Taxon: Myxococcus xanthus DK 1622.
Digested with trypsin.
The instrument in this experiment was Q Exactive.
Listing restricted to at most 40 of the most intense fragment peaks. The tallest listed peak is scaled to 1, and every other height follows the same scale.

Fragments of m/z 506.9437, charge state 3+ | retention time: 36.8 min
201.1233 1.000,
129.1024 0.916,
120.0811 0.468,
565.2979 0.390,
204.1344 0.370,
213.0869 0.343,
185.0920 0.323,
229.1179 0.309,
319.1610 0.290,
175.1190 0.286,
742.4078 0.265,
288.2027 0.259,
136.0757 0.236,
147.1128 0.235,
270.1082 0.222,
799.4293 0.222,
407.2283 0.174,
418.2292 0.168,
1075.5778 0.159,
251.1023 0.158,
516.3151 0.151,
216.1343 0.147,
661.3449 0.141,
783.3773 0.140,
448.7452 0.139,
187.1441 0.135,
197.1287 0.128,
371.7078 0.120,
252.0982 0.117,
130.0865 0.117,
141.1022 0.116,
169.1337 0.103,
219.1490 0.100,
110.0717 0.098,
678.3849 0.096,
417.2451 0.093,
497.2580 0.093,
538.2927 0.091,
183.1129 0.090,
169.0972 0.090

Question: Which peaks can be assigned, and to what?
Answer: y1 +K at 147.1128; y2 +G at 204.1344; y3 +D at 319.1610; y4 +V at 418.2292; y5 +F at 565.2979; y6 +I at 678.3849; y11 at 1075.5778; y11^2+ at 538.2927; b2 +VE at 229.1179; y1-18 at 129.1024; y1-17 at 130.0865; a2 at 201.1233; int. PA-28 at 141.1022; int. PA at 169.0972; int. SK at 216.1343; imm(F) at 120.0811

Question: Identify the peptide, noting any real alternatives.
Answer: VESKPAGATIFVDGK (confidence 99%)

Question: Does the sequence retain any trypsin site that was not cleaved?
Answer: No.